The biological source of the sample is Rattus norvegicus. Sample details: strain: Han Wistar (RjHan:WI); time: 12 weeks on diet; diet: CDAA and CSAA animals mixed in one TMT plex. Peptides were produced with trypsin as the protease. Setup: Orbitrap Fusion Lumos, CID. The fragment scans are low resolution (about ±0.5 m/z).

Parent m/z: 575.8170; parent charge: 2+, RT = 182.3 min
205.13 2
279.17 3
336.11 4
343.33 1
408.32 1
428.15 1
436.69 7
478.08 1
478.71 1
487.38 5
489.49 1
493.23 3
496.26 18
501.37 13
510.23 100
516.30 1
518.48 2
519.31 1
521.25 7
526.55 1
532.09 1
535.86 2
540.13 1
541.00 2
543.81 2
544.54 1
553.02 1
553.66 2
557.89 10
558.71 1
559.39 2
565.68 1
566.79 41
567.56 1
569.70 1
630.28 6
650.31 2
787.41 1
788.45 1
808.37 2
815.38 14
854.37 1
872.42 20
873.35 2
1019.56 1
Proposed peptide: (tmt)-IGTEGQGFL
Confidence: confident, 99%
Molecular formula: C49[13C]4H84N11[15N]O16 | Precursor error: -3.3 ppm | Share of listed intensity explained: 37% | Measured neutral mass: 1149.619 Da
Fragment assignments: 279.17 y2, 336.11 y3, 501.37 b3, 521.25 y5, 566.79 p-H2O++, 630.28 b4, 808.37 y8, 815.38 b6, 872.42 b7, 873.35 b7 M+1